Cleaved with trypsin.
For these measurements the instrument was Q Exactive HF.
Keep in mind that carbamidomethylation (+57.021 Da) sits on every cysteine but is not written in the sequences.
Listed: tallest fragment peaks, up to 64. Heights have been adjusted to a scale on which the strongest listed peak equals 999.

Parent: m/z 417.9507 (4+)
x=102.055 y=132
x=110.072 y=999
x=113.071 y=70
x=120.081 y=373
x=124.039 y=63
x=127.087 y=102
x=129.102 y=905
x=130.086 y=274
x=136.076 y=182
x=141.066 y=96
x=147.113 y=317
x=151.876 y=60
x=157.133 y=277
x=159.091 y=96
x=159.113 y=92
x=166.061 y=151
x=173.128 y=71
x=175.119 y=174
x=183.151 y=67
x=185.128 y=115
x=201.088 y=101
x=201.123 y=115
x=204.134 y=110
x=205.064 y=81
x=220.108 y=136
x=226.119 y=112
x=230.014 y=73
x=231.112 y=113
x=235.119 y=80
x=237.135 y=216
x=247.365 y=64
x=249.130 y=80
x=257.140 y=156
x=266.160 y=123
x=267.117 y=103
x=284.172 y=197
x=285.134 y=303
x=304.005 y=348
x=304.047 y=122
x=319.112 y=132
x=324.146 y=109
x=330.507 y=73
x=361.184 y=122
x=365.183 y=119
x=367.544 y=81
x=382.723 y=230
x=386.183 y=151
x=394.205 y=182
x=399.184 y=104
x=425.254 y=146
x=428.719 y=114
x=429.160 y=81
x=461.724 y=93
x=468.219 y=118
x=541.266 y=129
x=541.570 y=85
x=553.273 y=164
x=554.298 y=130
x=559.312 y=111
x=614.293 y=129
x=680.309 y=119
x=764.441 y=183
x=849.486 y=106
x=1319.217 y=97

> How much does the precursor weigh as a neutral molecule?
By the relation M = (m/z − 1.00728) × 4, M is 1667.774 Da.

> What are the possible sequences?
HFTLDKNMEGPDHK
Conf.: very high
Competing matches: none

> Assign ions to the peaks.
y1 (147.113); y2 (284.172); y5 (553.273); b2 (285.134); b3 (386.183); b5 (614.293); b7++ (428.719); y1-H2O (129.102); y1-NH3 (130.086); y2-H2O (266.160); a2 (257.140); E immonium (102.055); H immonium (110.072); F immonium (120.081)

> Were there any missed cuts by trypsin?
1 altogether: after K6.